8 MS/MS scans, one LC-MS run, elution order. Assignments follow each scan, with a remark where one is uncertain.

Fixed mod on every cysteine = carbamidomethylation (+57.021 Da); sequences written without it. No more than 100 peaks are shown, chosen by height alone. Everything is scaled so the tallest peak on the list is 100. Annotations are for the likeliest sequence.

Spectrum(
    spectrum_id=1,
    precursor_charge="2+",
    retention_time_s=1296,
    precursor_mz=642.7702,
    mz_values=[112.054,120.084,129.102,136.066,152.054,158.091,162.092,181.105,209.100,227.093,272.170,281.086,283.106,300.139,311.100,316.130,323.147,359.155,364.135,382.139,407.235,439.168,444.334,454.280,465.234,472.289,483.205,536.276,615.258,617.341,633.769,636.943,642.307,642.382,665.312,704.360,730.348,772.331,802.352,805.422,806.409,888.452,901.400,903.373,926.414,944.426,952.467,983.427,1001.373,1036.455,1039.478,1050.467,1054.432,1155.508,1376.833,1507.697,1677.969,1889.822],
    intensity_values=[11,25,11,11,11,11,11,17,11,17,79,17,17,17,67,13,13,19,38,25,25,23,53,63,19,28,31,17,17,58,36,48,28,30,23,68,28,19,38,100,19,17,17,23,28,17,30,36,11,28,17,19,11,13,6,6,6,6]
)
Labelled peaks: a1 at 120.084 | y1-17 at 158.091 | y2 at 272.170 | int IS(+79.97) at 281.086 | b3-18 at 364.135 | b3 at 382.139 | y3 at 439.168 | y4-98 at 454.280 | int TSYI at 465.234 | b4 at 483.205 | y5-98 at 617.341 | prec-18^2 at 633.769 | y6-98 at 704.360 | y6 at 802.352 | y7-98 at 805.422 | y7 at 903.373 | y8-98 at 952.467 | y9-98 at 1039.478 | y8 at 1050.467
Shortlist:
#1 FSM(+15.99)TSYIS(+79.97)PR | confident, 99%

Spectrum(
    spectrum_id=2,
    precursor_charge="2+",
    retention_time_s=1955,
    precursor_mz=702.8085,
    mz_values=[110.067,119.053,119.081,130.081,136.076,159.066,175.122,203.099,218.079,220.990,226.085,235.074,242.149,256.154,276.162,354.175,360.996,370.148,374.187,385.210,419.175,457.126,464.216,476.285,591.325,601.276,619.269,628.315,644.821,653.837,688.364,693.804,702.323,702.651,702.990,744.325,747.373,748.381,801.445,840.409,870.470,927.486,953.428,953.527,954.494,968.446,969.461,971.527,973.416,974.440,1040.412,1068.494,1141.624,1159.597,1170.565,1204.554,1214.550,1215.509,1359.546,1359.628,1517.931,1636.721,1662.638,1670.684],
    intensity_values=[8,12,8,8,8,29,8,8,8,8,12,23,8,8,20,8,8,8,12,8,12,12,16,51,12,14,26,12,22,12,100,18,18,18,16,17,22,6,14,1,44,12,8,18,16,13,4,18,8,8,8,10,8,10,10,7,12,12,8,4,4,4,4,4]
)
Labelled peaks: y1 at 175.122 | int TT at 203.099 | b2 at 235.074 | y2 at 276.162 | y4 at 476.285 | y5 at 591.325 | b6-98 at 619.269 | prec-98^2 at 653.837 | y6 at 688.364 | prec-18^2 at 693.804 | y7 at 801.445 | y8-98 at 870.470 | y8 at 968.446 | y8 isotope at 969.461 | y9-98 at 971.527 | y11-98 at 1159.597 | y10 at 1170.565
Shortlist:
#1 M(+15.99)STTS(+79.97)LPDSITR | confident, 98%

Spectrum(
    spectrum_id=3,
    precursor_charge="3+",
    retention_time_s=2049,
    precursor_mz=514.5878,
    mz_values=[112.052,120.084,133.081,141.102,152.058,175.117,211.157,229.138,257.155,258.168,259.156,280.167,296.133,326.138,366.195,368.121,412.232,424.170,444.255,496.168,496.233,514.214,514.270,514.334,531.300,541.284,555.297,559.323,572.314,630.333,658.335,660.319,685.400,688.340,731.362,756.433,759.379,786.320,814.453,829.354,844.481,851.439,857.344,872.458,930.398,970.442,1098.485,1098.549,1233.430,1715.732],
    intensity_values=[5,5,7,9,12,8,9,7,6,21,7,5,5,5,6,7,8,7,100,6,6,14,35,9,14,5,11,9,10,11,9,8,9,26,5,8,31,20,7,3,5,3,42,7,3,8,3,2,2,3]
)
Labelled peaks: Imm-F at 120.084 | y1 at 175.117 | b4-98 at 412.232 | y4 at 444.255 | y5-17 at 555.297 | y5 at 572.314 | y6 at 685.400 | b6-98 at 688.340 | y7 at 756.433 | b7-98 at 759.379 | b6 at 786.320 | a7 at 829.354 | b7 at 857.344 | b8-98 at 872.458 | b8 at 970.442 | b9 at 1098.485
Shortlist:
#1 RVS(+79.97)SFEALQPATR | fairly confident, 90%

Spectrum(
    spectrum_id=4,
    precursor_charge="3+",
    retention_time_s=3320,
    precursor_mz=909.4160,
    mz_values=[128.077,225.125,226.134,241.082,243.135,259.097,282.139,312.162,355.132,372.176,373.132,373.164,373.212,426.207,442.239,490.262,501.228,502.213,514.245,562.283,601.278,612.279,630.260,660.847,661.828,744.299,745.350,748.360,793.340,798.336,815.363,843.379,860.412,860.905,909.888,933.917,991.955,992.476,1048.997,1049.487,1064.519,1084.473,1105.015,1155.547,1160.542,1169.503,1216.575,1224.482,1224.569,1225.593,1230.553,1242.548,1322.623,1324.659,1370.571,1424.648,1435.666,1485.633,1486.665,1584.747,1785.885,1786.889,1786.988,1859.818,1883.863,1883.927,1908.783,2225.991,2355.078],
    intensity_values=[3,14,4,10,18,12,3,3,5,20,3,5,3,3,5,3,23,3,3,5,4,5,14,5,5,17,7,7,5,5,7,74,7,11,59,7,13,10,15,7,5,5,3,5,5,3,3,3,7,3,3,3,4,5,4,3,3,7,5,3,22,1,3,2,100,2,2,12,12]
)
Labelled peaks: b2-18 at 225.125 | int EE-18 at 241.082 | b2 at 243.135 | int EE at 259.097 | b3 at 372.176 | int EEN at 373.132 | y3 at 373.212 | y7-17^2 at 426.207 | y4-98 at 442.239 | b4 at 501.228 | int PTTVD at 514.245 | int PTTVDS at 601.278 | b5 at 630.260 | b6 at 744.299 | b7 at 843.379 | y18-17^2 at 933.917 | y19^2 at 991.955 | y20^2 at 1048.997 | y20^2 isotope at 1049.487 | y21-98^2 at 1064.519 | y9 at 1084.473 | y21-17^2 at 1105.015 | y10 at 1155.547 | y22-17^2 at 1169.503 | b11-17 at 1224.569 | y23^2 at 1242.548 | y13 at 1370.571 | y14 at 1485.633 | y15 at 1584.747 | y18-98 at 1785.885 | y18-98 isotope at 1786.889 | y18 at 1883.863 | y21 at 2225.991 | y22 at 2355.078
Shortlist:
#1 (+42.01)-SIEEENVPTTVDSGAADTTVKS(+79.97)PEK | fairly confident, 90%

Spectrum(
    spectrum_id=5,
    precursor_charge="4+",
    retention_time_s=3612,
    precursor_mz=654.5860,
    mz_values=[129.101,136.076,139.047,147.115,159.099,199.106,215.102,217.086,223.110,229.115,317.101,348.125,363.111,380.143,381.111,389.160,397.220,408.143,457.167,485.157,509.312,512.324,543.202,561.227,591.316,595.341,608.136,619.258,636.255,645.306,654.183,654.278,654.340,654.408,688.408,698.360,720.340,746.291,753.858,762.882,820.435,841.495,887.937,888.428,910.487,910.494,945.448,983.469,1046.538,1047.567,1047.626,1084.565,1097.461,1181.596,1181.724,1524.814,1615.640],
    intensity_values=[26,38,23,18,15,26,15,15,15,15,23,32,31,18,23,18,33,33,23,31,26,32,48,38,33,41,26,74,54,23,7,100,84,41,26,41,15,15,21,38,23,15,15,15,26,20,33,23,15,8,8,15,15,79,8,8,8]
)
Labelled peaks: y1-18 at 129.101 | Imm-Y at 136.076 | y1 at 147.115 | int SYE at 380.143 | int YED at 408.143 | b5 at 512.324 | y10^2 at 591.316 | y12^2 at 698.360 | y13^2 at 762.882 | y7 at 820.435 | b8 at 841.495 | y15^2 at 887.937 | y15^2 isotope at 888.428 | b9-18 at 910.494 | y16^2 at 945.448 | y9 at 1084.565 | y10 at 1181.596
Shortlist:
#1 NAKVVTIDSYEDVPTYSEESLKK | fairly confident, 90%

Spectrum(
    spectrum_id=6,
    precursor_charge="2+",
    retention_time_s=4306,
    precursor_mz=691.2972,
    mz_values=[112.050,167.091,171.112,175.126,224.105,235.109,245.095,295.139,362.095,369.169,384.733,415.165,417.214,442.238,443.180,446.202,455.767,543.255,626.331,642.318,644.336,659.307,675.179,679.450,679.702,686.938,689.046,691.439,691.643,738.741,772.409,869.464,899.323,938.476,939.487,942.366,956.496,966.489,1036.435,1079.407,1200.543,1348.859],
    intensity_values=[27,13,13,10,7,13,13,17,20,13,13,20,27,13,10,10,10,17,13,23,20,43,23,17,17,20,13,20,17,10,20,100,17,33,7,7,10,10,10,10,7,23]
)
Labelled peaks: a2 at 171.112 | int PM(+15.99) at 245.095 | b4-98 at 415.165 | y3 at 417.214 | y9-98^2 at 543.255 | prec-98^2 at 642.318 | y5 at 644.336 | y6 at 772.409 | y7 at 869.464 | y8-98 at 938.476 | y8-98 isotope at 939.487 | y8 at 1036.435 | b9 at 1079.407
Shortlist:
#1 TPM(+15.99)S(+79.97)PQQVNQR | fairly confident, 90%
#2 T(+79.97)PM(+15.99)SPQQVNQR | doubtful, 10%

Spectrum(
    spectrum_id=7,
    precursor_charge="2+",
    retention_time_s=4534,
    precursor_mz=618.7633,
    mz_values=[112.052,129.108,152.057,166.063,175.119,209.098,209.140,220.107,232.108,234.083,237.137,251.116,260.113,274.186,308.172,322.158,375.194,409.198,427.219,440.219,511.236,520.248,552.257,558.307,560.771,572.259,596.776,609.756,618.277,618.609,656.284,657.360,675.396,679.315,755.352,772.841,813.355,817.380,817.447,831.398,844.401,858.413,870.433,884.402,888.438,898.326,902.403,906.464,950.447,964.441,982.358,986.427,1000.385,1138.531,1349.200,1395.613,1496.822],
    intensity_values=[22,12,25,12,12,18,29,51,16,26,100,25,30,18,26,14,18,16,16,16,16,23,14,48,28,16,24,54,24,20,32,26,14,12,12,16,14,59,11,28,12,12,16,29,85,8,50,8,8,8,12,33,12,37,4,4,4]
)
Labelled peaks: none made
Shortlist: unidentified

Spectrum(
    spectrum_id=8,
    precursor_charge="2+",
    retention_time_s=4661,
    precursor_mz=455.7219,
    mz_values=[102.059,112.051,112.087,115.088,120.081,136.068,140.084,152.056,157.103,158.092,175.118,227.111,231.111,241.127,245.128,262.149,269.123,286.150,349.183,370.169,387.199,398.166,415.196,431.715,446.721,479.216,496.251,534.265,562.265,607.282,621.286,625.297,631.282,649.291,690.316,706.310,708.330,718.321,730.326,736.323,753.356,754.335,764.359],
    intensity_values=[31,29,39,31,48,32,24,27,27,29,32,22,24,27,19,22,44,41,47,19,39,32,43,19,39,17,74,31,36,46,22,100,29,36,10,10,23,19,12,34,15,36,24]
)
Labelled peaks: Imm-R-17 at 112.087 | Imm-F at 120.081 | y1-17 at 158.092 | y1 at 175.118 | y2 at 262.149 | b2-17 at 269.123 | b2 at 286.150 | a3 at 387.199 | b3-17 at 398.166 | b3 at 415.196 | prec-18^2 at 446.721 | y4 at 496.251 | y5-18 at 607.282 | y5 at 625.297 | b5-18 at 631.282 | b5 at 649.291 | a6 at 708.330 | b6 at 736.323 | y6 at 754.335
Shortlist:
#1 REESFSR | fairly confident, 85%

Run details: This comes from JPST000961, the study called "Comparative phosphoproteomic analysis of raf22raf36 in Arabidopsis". Species sampled: Arabidopsis thaliana. Phosphopeptide-enriched protein digests from Arabidopsis plants analysed by LC-MS/MS on a TripleTOF 5600. For digestion, trypsin was used. MS/MS acquired on TripleTOF 5600.